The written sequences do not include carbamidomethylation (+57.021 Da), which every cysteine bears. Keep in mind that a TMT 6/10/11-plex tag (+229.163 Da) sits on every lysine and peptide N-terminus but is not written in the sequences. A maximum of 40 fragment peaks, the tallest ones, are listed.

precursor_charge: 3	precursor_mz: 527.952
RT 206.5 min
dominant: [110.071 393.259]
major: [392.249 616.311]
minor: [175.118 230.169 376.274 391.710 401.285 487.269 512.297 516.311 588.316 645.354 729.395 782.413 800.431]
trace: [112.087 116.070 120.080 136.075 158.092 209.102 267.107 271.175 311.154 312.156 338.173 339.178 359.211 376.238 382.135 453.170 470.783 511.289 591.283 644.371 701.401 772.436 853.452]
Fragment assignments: H immonium at 110.071, R-NH3 immonium at 112.087, y1-NH3 at 158.092, y1 at 175.118, internal AH at 209.102, whole tag at 230.169, internal HQ(deam) at 267.107, y2-NH3 at 271.175, b1 at 359.211, internal HQ(deam)D at 382.135, y6^2+ at 391.710, y3 at 401.285, internal AHQ(deam)D at 453.170, b2 at 487.269, y4 at 516.311, a3 at 588.316, b8^2+ at 591.283, b3 at 616.311, y5 at 645.354, a4 at 701.401, b4 at 729.395, a5 at 772.436, y6 at 782.413, b5 at 800.431, y7 at 853.452
Leading candidate: EQELAHQ(deam)DIIR - high
Theoretical neutral mass: 1580.8361 Da | Cleavages seen: 9 of 10 | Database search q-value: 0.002 | Taxon: Chlamydomonas reinhardtii | Neutral mass: 1580.834 Da | Order not fixed by the main ion series: none

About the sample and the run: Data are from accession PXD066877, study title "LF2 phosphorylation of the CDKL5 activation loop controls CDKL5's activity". Sample species: Chlamydomonas reinhardtii. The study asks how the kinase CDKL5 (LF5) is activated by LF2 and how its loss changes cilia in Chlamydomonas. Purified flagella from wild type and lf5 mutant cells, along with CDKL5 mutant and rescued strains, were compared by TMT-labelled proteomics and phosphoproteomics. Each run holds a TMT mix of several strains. Sample conditions: method: TMT 6-plex, Q Exactive Plus. Digestion: trypsin. How were the ions fragmented? By HCD.